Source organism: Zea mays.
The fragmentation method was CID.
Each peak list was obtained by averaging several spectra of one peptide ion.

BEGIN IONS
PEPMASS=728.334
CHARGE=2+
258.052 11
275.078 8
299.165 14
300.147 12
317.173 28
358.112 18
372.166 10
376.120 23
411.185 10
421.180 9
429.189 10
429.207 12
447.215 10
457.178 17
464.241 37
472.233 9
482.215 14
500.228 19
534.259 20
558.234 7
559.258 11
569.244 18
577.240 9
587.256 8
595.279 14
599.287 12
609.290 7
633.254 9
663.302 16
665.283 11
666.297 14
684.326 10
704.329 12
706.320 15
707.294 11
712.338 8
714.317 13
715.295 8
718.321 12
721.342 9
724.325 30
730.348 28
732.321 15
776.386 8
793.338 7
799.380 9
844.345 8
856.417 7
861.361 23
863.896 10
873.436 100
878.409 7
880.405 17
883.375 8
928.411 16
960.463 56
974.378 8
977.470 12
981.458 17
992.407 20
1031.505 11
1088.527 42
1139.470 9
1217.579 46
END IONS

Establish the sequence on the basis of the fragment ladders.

Charge 2+ and m/z 728.334 put the neutral mass of the precursor at 1454.653 Da.

y series, read from the C-terminus, starting from water plus a proton (19.018):
y 317.173: +298.155 = a gap, not read here
y 464.241: +147.068 = F
y 595.279: +131.038 = M
y 724.325: +129.046 = E
y 880.405: +156.080 = maybe G + V; order not shown
y 981.458: +101.053 = T
Spacing between the final y ion and MH+: 474.20 = a gap, not read here

From a start of one proton (1.007), the b ions read from the N-terminal end:
b 275.078: +274.071 = a gap, not read here
b 376.120: +101.042 = T
b 633.254: +257.134 = maybe A + W, or E + K, or R + T; order not shown
b 732.321: +99.067 = V
b 861.361: +129.040 = E
b 992.407: +131.046 = M
b 1139.470: +147.063 = F
Gap between the last b ion and the whole peptide (MH+, less water): 298.18 = a gap, not read here

Across the two ladders, b 376.120 to the complement of y 981.458: 99.09 = V
Across the two ladders, b 633.254 to the complement of y 880.405: 56.99 = G

The steps fix <gap 274.071>TVTGVEMF<gap 298.155>, where a mass stands for residues that they leave open.

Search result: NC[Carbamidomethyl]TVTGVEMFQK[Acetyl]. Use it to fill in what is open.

274.071 Da is NC[Carbamidomethyl], whose residues add up to 274.074.
298.155 Da is QK[Acetyl], whose residues add up to 298.164.
Peptide mass: 1454.653 Da (calculated).

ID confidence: high, 99%
Explained peaks: y_3 464.24; y_5 724.33; y_2 317.17; b_3 376.12; b_8 861.36; b_9 992.41; b_3-H2O 358.11; y_7 880.41; b_4-H2O 457.18; y_8 981.46; y_5-H2O 706.32; b_7 732.32; y_2-H2O 299.17; y_8-H2O++ 482.22; y_4 595.28; b_7-H2O 714.32; y_2-NH3 300.15; a_7 704.33; y_5-NH3 707.29; b_2-NH3 258.05; y_3-NH3 447.22; b_6 633.25; b_10 1139.47; b_2 275.08; b_7-NH3 715.30; b_9-H2O 974.38; b_8-NH3 844.35; b_5-H2O 558.23